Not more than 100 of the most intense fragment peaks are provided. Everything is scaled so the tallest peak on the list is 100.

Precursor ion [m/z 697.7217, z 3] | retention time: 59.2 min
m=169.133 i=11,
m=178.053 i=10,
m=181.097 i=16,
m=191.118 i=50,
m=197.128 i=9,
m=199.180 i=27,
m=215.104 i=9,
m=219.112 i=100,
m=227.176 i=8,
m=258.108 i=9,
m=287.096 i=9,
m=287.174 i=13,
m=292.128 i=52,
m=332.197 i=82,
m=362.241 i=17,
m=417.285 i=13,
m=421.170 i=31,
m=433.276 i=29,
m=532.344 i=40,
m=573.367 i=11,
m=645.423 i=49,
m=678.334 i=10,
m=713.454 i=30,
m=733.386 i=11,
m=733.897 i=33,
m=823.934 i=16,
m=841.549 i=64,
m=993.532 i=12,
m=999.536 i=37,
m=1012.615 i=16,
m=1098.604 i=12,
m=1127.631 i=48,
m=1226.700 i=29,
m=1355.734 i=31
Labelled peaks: no assignments
Possible sequences: unidentified
Observed mass: 2090.143 Da

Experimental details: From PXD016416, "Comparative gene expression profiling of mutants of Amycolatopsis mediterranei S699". Taxon: Amycolatopsis mediterranei S699. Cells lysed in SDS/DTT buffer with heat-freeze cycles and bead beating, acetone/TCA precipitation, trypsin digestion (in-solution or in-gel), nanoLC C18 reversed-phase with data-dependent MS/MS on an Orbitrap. Experimental condition: material: cells. For digestion, trypsin was used. Instrument: Q Exactive.